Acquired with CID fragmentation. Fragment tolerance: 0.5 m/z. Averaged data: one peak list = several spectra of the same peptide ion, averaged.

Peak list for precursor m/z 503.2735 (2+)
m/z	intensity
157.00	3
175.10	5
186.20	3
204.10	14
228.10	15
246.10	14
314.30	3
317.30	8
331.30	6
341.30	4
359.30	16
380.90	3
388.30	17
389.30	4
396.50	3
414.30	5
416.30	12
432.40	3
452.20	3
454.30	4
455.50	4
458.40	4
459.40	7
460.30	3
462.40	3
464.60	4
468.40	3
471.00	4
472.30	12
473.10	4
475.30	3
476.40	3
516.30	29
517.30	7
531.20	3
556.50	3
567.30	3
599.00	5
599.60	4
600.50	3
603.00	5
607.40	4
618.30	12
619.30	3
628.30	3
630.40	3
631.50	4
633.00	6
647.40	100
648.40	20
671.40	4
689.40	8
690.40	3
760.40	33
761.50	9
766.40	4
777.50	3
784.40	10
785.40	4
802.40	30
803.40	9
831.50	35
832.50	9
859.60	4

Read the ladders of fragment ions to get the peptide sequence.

Since the precursor at m/z 503.2735 has charge 2+, its neutral mass is 1004.532 Da.

Reading the y ions from the C-terminus, with water plus a proton (19.018) as the start:
y2 204.10: +185.08 = a gap (could be A + N, or G + K/Q, in either order)
y3 317.30: +113.20 = L/I
y4 388.30: +71.00 = A
y5 516.30: +128.00 = K/Q
y6 647.40: +131.10 = M
y7 760.40: +113.00 = L/I
y8 831.50: +71.10 = A
Final y -> MH+: 174.04 = a gap (could be A + C, or S + S, in either order)

We read the b series from the N-terminus, starting from a proton (1.007):
b2 175.10: +174.09 = a gap (could be A + C, or S + S, in either order)
b3 246.10: +71.00 = A
b4 359.30: +113.20 = L/I
b6 618.30: +259.00 = a gap (could be C + R, or K/Q + M, in either order)
b7 689.40: +71.10 = A
b8 802.40: +113.00 = L/I
b9 859.60: +57.20 = G
Taking water and the last b ion from MH+ leaves 127.93 = K/Q

Partial sequence: [gap 174.09]ALM(K/Q)ALG(K/Q). L stands for leucine or isoleucine, which have the same mass.

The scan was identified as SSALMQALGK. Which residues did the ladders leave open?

Gap 174.09 -> SS (174.064)
Peptide mass: 1004.532 Da (calculated).

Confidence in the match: 99%
Annotated peaks:
y2	204.10
y3	317.30
y4	388.30
y5	516.30
y6	647.40
y7	760.40
y8	831.50
y8^2+	416.30
b2	175.10
b3	246.10
b4	359.30
b6	618.30
b7	689.40
b8	802.40
b9	859.60
y6-NH3	630.40
b2-H2O	157.00
b3-H2O	228.10
b4-H2O	341.30
b5-H2O	472.30
b7-H2O	671.40
b8-H2O	784.40
a4	331.30
y4 13C	389.30
b5-H2O 13C	473.10
y5 13C	517.30
b6 13C	619.30
y6 13C	648.40
b7 13C	690.40
y7 13C	761.50
b8 13C	803.40
y8 13C	832.50